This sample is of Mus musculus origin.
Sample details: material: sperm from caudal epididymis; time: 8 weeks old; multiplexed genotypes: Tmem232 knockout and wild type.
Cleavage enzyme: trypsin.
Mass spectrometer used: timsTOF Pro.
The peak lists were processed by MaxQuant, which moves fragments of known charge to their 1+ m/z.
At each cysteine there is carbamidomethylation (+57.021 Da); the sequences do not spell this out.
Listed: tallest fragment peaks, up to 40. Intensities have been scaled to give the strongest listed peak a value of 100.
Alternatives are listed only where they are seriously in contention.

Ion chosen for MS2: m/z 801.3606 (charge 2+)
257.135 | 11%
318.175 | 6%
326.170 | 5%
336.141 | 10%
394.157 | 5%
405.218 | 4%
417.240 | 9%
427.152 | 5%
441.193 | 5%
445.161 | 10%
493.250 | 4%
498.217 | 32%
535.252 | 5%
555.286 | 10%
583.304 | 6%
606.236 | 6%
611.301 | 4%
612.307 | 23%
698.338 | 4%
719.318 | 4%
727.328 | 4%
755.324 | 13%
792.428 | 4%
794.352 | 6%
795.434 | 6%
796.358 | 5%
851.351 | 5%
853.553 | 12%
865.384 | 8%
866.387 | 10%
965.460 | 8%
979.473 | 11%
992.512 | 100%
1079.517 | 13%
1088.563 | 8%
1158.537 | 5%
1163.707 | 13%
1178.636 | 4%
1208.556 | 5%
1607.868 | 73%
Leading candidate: ETYETLASDMQWK, very likely
Formula: C70H104N16O25S
Theoretical neutral mass: 1600.7079 Da
From protein: Serine/threonine-protein phosphatase 4 regulatory subunit 1 (Ppp4r1, Q8K2V1)
Location: 667-679
Neutral mass: 1600.707 Da
Matched peaks: 794.352 is y6, 865.384 is y7, 1079.517 is y9, 1208.556 is y10, 394.157 is b3, 606.236 is b5-H2O, 719.318 is b6-H2O